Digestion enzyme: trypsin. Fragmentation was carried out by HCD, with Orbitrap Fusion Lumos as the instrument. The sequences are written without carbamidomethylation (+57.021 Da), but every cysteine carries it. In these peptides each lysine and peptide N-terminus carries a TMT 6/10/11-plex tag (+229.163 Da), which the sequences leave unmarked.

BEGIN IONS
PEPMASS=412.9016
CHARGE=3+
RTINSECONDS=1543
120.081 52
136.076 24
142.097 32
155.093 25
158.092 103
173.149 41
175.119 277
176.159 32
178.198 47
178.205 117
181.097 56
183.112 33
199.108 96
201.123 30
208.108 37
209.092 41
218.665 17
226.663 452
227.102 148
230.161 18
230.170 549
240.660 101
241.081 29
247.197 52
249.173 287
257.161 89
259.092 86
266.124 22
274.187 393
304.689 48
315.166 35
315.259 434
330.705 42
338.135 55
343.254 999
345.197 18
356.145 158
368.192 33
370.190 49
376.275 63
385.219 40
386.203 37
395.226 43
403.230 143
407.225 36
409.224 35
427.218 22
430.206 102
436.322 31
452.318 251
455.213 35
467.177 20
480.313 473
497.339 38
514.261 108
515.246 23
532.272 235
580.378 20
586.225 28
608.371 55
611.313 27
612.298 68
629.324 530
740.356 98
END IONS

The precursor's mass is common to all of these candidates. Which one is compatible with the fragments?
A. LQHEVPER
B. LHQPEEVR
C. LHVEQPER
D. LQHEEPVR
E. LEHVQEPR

Option B: LHQPEEVR. b and y ions matched to peaks: 6 for A, 11 for B, 4 for C, 7 for D and 2 for E.

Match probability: 99%
Annotated peaks: 158.092 = y1-NH3+ | 175.119 = y1+ | 199.108 = int PE-CO | 209.092 = int PE-H2O | 227.102 = int PE | 230.170 = cleaved tag | 240.660 = b2++ | 241.081 = int EE-H2O | 257.161 = y2-NH3+ | 259.092 = int EE | 266.124 = int HQ | 274.187 = y2+ | 304.689 = b3++ | 315.166 = y5++ | 315.259 = a1+ | 338.135 = int PEE-H2O | 343.254 = b1+ | 356.145 = int PEE | 370.190 = y6-H2O++ | 385.219 = y3-H2O+ | 386.203 = y3-NH3+ | 403.230 = y3+ | 407.225 = precursor-NH3+++ | 409.224 = b5-NH3++ | 452.318 = a2+ | 455.213 = int PEEV | 480.313 = b2+ | 514.261 = y4-H2O+ | 515.246 = y4-NH3+ | 532.272 = y4+ | 580.378 = a3+ | 608.371 = b3+ | 611.313 = y5-H2O+ | 612.298 = y5-NH3+ | 629.324 = y5+ | 740.356 = y6-NH3+